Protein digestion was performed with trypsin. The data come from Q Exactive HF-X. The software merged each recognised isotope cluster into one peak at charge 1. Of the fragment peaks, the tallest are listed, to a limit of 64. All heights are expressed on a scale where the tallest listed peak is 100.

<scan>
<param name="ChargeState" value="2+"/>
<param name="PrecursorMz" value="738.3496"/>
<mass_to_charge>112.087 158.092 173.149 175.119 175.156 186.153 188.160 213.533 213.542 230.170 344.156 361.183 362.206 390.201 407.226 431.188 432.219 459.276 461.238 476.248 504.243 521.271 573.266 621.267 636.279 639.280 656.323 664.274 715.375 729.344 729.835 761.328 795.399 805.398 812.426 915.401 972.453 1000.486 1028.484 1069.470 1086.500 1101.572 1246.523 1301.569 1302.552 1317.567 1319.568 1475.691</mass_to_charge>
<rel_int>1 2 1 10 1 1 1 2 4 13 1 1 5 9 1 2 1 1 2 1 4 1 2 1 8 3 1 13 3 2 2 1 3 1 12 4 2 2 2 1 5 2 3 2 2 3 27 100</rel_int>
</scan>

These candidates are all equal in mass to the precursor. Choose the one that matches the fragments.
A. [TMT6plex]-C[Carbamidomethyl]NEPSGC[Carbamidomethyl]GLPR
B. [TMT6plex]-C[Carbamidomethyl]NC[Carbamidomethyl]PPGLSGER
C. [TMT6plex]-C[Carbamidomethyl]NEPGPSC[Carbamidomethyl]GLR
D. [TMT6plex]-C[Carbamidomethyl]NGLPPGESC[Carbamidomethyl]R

Answer: B
Count of matched b and y ions: 6 for A, 13 for B, 6 for C and 6 for D.

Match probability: 0.99
Interpreted peaks:
1475.69 prec+
664.27 b3+
230.17 whole tag
812.43 y8+
175.12 y1+
390.20 b1+
636.28 a3+
362.21 a1+
1086.50 y10+
504.24 b2+
915.40 b6+
715.38 y7+
795.40 y8-NH3+
972.45 y9+
729.84 prec-NH3++
1028.48 b7+
1000.49 a7+
729.34 prec-H2O++
1301.57 b10+
431.19 y4-NH3+
158.09 y1-NH3+
476.25 a2+
344.16 y3-NH3+
1069.47 y10-NH3+
112.09 Imm-R-NH3
761.33 b4+
361.18 y3+